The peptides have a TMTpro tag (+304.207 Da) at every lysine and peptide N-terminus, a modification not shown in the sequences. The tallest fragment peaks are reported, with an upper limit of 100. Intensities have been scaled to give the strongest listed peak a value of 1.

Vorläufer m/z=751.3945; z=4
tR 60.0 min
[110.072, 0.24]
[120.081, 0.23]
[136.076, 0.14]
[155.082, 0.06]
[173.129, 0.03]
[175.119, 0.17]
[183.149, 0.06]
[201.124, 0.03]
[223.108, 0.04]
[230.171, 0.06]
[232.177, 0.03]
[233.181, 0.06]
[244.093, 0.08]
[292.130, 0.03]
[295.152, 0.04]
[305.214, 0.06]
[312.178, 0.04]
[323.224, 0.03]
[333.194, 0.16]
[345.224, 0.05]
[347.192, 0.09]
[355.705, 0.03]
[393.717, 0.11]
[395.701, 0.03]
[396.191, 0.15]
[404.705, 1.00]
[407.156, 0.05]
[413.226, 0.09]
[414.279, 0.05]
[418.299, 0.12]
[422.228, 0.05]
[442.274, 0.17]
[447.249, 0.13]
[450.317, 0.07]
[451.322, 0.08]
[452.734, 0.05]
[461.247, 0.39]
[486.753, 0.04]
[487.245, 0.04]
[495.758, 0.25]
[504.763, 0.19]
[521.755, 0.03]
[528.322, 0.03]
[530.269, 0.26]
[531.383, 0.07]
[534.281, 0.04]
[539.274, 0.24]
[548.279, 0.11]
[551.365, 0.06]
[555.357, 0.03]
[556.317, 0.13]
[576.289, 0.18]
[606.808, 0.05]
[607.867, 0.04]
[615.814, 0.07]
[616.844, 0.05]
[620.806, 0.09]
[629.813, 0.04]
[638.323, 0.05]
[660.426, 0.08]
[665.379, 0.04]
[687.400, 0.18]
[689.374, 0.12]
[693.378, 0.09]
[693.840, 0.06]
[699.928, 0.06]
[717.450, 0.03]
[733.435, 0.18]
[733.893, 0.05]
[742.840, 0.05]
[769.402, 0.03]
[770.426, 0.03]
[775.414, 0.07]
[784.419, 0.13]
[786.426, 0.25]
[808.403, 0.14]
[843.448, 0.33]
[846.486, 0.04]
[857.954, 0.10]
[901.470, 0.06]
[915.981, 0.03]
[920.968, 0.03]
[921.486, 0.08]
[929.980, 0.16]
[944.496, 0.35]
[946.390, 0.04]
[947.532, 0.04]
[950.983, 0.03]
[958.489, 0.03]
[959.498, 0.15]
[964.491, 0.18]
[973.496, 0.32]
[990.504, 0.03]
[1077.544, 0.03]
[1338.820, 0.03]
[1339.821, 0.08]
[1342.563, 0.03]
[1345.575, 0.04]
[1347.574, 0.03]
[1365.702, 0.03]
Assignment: LLEGEETRFSTFSGSITGPLYTHR - 0.99
PTMs: only the fixed ones
Molecular formula: C128[13C]7H209N33[15N]2O42
Theoretical neutral mass: 3001.5470 Da
Precursor mass error: +0.6 ppm
Intensity explained: 39%
Source protein: Neurofilament medium polypeptide (Nefm, P08553)
Protein positions: 402-425
Species: Mus musculus
Ion assignments: [(110.072, "imm(H)"), (120.081, "imm(F)"), (136.076, "imm(Y)"), (175.119, "y1"), (292.130, "internal FSG"), (295.152, "y2-NH3"), (305.214, "whole tag"), (312.178, "y2"), (393.717, "y6(2+)"), (413.226, "y3"), (418.299, "b1"), (422.228, "y7(2+)"), (531.383, "b2"), (576.289, "y4"), (616.844, "b8(2+)"), (660.426, "b3"), (689.374, "y5"), (717.450, "b4"), (733.893, "b10(2+)"), (769.402, "y6-NH3"), (775.414, "b11-H2O(2+)"), (784.419, "b11(2+)"), (786.426, "y6"), (843.448, "y7"), (846.486, "b5"), (857.954, "b12(2+)"), (901.470, "b13(2+)"), (920.968, "b14-H2O(2+)"), (929.980, "b14(2+)"), (944.496, "y8"), (964.491, "b15-H2O(2+)"), (973.496, "b15(2+)")]

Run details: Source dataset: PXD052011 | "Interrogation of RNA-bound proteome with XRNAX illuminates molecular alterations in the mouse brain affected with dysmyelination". The material is from Mus musculus. Protein cleavage by trypsin. For these measurements the instrument was Q Exactive HF-X and fragmentation was done by HCD.